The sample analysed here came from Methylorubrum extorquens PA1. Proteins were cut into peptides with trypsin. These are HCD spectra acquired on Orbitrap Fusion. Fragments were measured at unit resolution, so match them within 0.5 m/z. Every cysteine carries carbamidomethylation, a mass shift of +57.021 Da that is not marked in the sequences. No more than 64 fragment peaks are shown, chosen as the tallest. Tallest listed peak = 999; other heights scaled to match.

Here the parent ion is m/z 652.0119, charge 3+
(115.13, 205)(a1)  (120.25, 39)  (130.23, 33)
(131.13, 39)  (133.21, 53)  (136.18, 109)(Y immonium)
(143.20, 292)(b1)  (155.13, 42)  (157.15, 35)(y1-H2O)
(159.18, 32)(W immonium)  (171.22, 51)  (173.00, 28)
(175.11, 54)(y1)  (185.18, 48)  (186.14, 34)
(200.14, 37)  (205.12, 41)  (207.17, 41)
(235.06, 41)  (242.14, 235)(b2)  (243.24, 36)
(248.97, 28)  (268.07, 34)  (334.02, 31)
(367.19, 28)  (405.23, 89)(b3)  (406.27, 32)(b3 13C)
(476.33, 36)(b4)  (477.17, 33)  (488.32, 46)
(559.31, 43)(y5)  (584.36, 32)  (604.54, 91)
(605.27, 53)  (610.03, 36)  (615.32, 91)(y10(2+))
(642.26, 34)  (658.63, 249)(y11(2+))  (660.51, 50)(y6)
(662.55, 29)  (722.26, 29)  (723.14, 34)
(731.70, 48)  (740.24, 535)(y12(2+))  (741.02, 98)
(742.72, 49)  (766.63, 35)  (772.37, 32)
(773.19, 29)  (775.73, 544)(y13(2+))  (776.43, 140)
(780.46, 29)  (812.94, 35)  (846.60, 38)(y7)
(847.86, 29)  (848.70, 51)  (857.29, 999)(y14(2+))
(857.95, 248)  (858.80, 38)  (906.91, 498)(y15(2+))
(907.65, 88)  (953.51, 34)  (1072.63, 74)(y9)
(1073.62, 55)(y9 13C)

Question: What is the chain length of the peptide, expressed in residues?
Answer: Residues: 16.

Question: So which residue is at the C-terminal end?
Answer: Arginine, written R.

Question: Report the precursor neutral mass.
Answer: 1953.014 Da, from (m/z − 1.00728) × 3.

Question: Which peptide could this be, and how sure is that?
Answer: [Carbamyl]-VVYAYSRPEWTALVTR
Certainty: 90%

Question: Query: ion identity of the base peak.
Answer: m/z 857.29 is assigned as y14(2+), that is, the last 14 residues (YAYSRPEWTALVTR), charge 2+.

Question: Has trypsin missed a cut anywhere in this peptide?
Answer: No site was missed.

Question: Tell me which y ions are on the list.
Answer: y1, y5, y6, y7, y9, y10, y11, y12, y13, y14 and y15.

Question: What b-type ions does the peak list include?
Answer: b1, b2, b3 and b4.